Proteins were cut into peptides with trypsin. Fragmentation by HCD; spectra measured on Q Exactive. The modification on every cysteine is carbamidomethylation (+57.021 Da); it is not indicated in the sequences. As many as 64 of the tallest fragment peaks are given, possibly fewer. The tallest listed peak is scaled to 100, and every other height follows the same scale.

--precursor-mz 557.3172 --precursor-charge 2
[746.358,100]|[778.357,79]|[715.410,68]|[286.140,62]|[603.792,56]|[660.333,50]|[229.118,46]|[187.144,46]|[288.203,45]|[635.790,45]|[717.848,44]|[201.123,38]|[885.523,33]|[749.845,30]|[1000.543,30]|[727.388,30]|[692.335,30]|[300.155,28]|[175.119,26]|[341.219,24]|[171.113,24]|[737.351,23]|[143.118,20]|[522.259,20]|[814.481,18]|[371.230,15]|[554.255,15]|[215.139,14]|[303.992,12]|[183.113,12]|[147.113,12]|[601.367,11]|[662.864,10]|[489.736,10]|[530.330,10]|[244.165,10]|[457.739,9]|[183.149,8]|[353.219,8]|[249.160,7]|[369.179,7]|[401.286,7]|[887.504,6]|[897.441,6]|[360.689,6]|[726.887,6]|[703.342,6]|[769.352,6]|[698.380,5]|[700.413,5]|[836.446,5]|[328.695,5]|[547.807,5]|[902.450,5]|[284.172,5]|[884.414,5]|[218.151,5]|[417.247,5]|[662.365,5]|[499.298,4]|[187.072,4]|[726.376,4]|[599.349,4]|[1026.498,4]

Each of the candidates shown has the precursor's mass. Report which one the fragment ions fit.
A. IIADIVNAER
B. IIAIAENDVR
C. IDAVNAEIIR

C, i.e. IDAVNAEIIR. b and y ions with a match: 2 for A, 3 for B and 11 for C.

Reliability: 99%
Annotation: y1+ = 175.119, a2+ = 201.123, b2+ = 229.118, DAV internal = 286.140, y2+ = 288.203, b3+ = 300.155, y3+ = 401.286, y4+ = 530.330, y5+ = 601.367, y6-NH3+ = 698.380, y6+ = 715.410, y7+ = 814.481, y8+ = 885.523, y9+ = 1000.543